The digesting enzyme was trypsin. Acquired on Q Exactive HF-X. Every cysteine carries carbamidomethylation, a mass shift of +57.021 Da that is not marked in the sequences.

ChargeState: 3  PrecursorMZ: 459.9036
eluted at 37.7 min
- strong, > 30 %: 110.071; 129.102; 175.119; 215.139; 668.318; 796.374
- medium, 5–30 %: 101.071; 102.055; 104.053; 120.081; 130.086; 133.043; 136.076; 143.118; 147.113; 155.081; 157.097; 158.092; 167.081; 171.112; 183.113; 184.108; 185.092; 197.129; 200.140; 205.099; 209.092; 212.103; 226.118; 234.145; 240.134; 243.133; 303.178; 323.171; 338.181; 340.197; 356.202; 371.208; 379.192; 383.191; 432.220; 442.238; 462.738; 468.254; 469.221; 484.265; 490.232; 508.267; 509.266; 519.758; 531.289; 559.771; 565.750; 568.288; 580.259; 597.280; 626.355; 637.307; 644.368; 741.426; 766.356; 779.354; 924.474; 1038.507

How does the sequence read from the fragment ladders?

The precursor's neutral mass is 1376.689 Da, given m/z 459.9036 and charge 3+.

y ladder, starting at 19.018 for water plus a proton, read from the C-terminus:
y1 175.119: +156.101 = R
y2 338.181: +163.062 = Y
y3 469.221: +131.040 = M
y4 597.280: +128.059 = Q
y5 668.318: +71.038 = A
y6 796.374: +128.056 = Q
y7 924.474: +128.100 = K
y8 1038.507: +114.033 = N
Gap between the last y ion and the whole peptide (MH+): 339.19 = a gap that this step does not resolve

These steps get as far as <339.19>NKQAQMYR, leaving the gaps open.

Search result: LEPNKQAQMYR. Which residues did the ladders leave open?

339.19: LEP, 339.179 by calculation
Calculated mass 1376.687 Da; observed 1376.689 Da.

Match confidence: 99%
Fragment matches: imm(Q) (101.07), imm(E) (102.06), imm(M) (104.05), imm(Y) (136.08), y_1-17 (158.09), y_1 (175.12), a_2 (215.14), b_2 (243.13), y_2 (338.18), int PNK (340.20), y_9(3+) (379.19), int NKQA (442.24), y_7(2+) (462.74), int PNKQ (468.25), y_3 (469.22), y_8(2+) (519.76), y_9-17(2+) (559.77), y_9(2+) (568.29), y_4-17 (580.26), y_4 (597.28), y_5 (668.32), y_6-17 (779.35), y_6 (796.37), y_7 (924.47), y_8 (1038.51)
Another precursor seems to contribute: KPGLDKPLVEQR, charge 3, m/z 460.61; its peaks: y_2 (303.18), y_3 (432.22), y_4 (531.29), y_5 (644.37), y_6 (741.43)